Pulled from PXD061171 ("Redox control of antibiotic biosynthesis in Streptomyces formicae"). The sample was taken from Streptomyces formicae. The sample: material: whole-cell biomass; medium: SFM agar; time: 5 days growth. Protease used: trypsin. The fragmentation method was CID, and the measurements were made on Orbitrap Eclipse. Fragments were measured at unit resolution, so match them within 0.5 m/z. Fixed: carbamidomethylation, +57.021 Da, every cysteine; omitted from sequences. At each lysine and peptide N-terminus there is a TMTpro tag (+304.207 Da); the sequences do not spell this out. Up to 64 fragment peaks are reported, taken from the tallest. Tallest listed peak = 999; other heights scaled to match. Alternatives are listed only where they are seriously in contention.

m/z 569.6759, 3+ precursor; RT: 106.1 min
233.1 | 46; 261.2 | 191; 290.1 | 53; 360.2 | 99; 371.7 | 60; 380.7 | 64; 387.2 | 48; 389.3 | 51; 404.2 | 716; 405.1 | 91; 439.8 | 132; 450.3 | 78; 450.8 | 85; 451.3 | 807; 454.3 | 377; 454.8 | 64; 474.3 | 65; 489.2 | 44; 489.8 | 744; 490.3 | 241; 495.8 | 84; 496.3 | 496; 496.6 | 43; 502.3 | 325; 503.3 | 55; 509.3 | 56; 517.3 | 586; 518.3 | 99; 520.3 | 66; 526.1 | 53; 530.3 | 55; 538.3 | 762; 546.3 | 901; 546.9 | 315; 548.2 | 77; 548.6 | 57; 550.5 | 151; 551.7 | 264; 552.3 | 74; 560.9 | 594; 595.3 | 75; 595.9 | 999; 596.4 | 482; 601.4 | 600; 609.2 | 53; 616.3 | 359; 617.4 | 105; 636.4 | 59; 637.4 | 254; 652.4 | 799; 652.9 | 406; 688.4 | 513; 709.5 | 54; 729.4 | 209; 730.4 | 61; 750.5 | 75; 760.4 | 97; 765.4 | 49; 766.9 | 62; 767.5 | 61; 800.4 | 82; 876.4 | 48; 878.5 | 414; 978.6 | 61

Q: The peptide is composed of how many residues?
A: The peptide is 13 residues long.

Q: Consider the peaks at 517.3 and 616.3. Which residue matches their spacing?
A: Taking the difference yields 99.0, in agreement with valine (V), residue mass 99.1.

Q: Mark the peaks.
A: y2 at 290.1, y3-NH3 at 387.2, y3 at 404.2, y3 iso1 at 405.1, b6^2+ at 454.3, y8^2+ at 474.3, b7^2+ at 489.8, y4 at 517.3, y4 iso1 at 518.3, b8^2+ or a3 at 546.3, b9^2+ at 595.9, y5 at 616.3, y5 iso1 at 617.4, y12^2+ or b10^2+ at 652.4, b11^2+ at 709.5, y6 at 729.4, y6 iso1 at 730.4, b5 at 760.4, b12^2+ at 766.9, y7 at 800.4, b7 at 978.6

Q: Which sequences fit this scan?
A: VAVSVFALVLNDR - almost certain

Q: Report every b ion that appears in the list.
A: b5, b6, b7, b9, b11 and b12.

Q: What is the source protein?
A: Phosphate ABC transporter, periplasmic phosphate-binding protein PstS (KY5_4269c, A0A291QCR3), residues 317 to 329.